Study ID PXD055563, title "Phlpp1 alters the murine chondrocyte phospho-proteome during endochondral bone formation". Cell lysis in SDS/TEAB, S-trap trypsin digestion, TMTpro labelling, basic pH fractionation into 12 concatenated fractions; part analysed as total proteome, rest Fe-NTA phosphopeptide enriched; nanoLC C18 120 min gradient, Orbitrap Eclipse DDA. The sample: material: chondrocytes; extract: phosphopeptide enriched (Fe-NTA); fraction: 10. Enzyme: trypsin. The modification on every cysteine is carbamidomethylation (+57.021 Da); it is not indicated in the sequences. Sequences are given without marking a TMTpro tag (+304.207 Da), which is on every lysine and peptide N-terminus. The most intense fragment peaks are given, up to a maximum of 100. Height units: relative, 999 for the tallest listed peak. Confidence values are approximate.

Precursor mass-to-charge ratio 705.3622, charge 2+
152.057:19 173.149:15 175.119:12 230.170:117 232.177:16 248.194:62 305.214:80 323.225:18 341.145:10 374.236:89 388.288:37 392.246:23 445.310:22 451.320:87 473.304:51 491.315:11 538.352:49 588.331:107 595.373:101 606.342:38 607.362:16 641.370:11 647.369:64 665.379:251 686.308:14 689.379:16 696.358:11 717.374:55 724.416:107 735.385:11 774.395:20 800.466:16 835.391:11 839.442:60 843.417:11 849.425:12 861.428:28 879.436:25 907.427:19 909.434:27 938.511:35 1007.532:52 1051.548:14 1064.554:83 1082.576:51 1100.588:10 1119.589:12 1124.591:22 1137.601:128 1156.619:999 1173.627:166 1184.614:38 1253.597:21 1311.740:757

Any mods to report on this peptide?
Yes, namely phosphorylation on S1.

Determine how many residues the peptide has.
A total of 7 residues.

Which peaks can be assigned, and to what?
451.320 y_1, 538.352 y_2, 595.373 y_3, 724.416 y_4, 839.442 y_5, 938.511 y_6, 686.308 b_3, 473.304 b_2-H3PO4, 588.331 b_3-H3PO4, 717.374 b_4-H3PO4, 774.395 b_5-H3PO4, 861.428 b_6-H3PO4, 696.358 prec-H2O++, 305.214 cleaved tag

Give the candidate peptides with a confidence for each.
S[+79.9663]VDEGSK
Est. probability: 99%
Could also be: none found

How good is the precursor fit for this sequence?
By calculation the m/z is 705.3621, which means an error of +0.2 ppm.

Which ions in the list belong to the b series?
b3.

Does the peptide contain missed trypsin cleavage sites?
No, none.

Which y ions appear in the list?
y1, y2, y3, y4, y5 and y6.